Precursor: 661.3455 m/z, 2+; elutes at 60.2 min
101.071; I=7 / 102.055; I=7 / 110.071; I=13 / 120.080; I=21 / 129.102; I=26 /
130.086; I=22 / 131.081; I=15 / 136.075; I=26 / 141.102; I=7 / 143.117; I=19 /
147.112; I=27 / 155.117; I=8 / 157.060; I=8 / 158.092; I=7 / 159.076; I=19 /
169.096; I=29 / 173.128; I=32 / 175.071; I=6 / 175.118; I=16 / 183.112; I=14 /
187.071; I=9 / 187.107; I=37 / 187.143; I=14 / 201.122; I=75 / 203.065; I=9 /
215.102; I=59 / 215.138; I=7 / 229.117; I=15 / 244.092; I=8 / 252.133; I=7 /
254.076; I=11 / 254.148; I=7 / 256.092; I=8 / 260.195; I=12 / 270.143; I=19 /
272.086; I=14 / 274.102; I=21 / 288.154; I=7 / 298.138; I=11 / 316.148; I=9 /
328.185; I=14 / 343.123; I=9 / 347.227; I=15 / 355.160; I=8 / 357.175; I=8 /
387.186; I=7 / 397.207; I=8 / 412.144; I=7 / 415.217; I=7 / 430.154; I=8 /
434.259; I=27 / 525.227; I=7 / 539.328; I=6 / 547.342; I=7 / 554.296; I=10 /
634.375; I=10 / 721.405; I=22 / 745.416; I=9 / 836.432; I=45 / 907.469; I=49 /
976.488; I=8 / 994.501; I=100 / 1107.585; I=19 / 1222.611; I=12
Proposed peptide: VDISADSSISSIK, 99%
Monoisotopic mass: 1320.6773 Da
Precursor error: -0.6 ppm
Cleavages seen: 12 of 12
Protein: BMA-WAH-1 (bma-wah-1, A0A0K0JQ16)
Location: 186-198
Precursor neutral mass: 1320.676 Da
Order taken from the database: none
Ions assigned: 129.102 y1-18; 130.086 y1-17; 131.081 SA-28 internal; 147.112 y1; 157.060 SS-18 internal; 159.076 SA internal; 173.128 IS-28 internal; 175.071 SS internal; 183.112 IS-18 internal; 187.071 AD internal; 187.107 a2; 201.122 IS internal; 203.065 DS internal; 215.102 b2; 229.117 DI internal; 256.092 SAD-18 internal; 260.195 y2; 270.143 SSI-18 internal; 274.102 SAD internal; 288.154 SSI internal; 298.138 DIS-18 internal; 316.148 DIS internal; 328.185 b3; 347.227 y3; 387.186 DISA internal; 397.207 b4-18; 415.217 b4; 434.259 y4; 547.342 y5; 554.296 y11^2; 634.375 y6; 721.405 y7; 836.432 y8; 907.469 y9; 976.488 y10-18; 994.501 y10; 1107.585 y11; 1222.611 y12

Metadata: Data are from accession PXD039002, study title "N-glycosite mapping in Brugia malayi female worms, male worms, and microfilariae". In terms of species, the sample is from Brugia malayi. Conditions of this sample: material: microfilariae; time: microfilariae; treatment: PNGase F deglycosylation in 18O water; extract: total tryptic peptides (no enrichment). Proteins were subjected to digestion with trypsin. Spectra were recorded on Q Exactive using HCD fragmentation.